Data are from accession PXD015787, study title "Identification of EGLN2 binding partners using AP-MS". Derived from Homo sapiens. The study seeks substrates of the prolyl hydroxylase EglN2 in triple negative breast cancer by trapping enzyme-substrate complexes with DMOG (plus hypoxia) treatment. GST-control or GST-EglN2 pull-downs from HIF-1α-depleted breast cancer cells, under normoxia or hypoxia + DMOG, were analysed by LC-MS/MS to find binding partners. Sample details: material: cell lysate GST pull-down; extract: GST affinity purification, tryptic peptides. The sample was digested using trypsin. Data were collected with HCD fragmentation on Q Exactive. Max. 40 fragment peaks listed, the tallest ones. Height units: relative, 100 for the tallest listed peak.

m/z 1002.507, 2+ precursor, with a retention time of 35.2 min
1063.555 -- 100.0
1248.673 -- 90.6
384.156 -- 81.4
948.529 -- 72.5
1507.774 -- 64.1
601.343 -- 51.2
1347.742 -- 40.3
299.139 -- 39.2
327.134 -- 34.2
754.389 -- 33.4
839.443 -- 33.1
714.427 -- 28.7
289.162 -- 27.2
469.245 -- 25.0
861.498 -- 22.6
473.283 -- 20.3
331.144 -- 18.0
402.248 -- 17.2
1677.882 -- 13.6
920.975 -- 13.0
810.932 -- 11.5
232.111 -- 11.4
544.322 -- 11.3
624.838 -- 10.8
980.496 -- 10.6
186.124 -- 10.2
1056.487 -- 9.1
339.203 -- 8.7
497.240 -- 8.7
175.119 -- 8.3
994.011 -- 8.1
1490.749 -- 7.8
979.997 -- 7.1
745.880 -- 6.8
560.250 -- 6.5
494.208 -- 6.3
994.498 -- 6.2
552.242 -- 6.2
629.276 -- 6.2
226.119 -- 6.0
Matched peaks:
1063.555,y11
1248.673,y12
384.156,b3
948.529,y10
1507.774,y14
601.343,y7
1347.742,y13
299.139,a2
327.134,b2
754.389,y14++
839.443,y16++
714.427,y8
289.162,y3
469.245,a4
861.498,y9
473.283,y5
331.144,internal-GIC[+57.0215]
402.248,y4
1677.882,y16
920.975,y17++
810.932,y15++
544.322,y6
624.838,y12++
1056.487,b8
497.240,b4
175.119,y1
1490.749,y14-NH3
745.880,y14-NH3++
560.250,internal-C[+57.0215]VK[+57.0215]D
494.208,internal-YGIC[+57.0215]
Rank 1: YYGIC[+57.0215]VK[+57.0215]DSFLGAALGGR [90%]
Elemental formula: C90H138N24O26S
Matched intensity: 92%
Cleavages seen: 16 of 17
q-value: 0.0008
Neutral mass: 2002.999 Da
Residues the ladder does not order: none